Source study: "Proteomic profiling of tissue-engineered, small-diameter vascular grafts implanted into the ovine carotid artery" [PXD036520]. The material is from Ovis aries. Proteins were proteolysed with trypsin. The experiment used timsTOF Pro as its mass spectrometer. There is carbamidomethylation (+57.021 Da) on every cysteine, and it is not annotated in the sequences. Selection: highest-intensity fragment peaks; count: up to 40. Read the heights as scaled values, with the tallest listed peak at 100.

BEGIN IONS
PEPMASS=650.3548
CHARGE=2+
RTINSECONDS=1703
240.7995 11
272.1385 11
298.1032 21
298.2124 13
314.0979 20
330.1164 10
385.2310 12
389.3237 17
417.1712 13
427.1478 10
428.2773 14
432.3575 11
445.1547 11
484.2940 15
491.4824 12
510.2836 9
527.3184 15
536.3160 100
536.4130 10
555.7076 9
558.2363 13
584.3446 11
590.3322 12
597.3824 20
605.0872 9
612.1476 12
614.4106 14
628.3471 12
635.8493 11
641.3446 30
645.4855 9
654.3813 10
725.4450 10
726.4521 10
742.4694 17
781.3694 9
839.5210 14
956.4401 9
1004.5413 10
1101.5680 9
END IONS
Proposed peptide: [Acetyl]-ADSELQLVARR
Match confidence: very likely, 90%
PTMs: acetylation on the N-terminus
Calculated monoisotopic mass: 1298.6943 Da
Precursor error: +0.6 ppm
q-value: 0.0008
Source protein: Adenine phosphoribosyltransferase (APRT, A0AC11BQW5)
Protein positions: 2-12
Organism: Ovis aries
Neutral mass: 1298.695 Da
Fragment matches: y(9) 2+ 536.32 | prec-H2O 2+ 641.34 | b(3)-H2O 298.10 | y(5)-NH3 597.38 | y(6) 742.47 | y(9)-H2O 2+ 527.32 | y(4)-NH3 484.29 | y(5) 614.41 | y(7) 2+ 428.28 | b(5) 558.24 | y(3)-NH3 385.23 | b(4) 445.15 | b(4)-H2O 427.15 | y(6)-NH3 725.45 | b(7)-H2O 781.37